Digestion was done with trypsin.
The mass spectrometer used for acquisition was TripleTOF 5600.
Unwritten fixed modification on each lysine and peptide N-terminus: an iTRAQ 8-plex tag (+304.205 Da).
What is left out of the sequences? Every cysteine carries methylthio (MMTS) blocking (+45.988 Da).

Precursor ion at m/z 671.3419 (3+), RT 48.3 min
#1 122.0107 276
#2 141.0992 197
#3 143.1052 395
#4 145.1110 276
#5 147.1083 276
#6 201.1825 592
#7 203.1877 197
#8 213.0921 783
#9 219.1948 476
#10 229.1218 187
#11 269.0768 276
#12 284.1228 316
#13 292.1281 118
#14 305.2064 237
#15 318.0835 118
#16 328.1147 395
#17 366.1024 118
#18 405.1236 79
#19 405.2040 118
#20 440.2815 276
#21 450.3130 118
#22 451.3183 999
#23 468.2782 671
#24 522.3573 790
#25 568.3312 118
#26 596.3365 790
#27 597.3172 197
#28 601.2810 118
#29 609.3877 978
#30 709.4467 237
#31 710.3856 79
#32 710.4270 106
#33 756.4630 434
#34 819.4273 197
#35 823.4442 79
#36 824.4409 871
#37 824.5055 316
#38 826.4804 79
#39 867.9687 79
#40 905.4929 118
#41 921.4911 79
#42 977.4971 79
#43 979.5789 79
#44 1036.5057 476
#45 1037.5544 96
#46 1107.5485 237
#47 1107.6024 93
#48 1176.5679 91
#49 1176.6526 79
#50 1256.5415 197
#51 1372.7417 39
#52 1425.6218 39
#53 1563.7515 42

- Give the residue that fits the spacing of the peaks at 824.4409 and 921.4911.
  The match is proline (P): gap 97.0502, residue mass 97.0528.

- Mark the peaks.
  451.3183	y(1) +K
522.3573	y(2) +A
609.3877	y(3) +S
756.4630	y(4) +F
468.2782	b(1) +Y
596.3365	b(2) +Q
824.4409	b(4) +ID
921.4911	b(5) +P
1036.5057	b(6) +D
1107.5485	b(7) +A
1256.5415	b(8) +C
440.2815	a(1)
568.3312	a(2)
284.1228	internal PDA
328.1147	internal DPD

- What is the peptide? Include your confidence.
  YQIDPDACFSAK (99%)

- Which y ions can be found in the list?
  y1, y2, y3 and y4.

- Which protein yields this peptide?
  Non-selective voltage-gated ion channel VDAC1 (VDAC1, P21796), residues 225 to 236.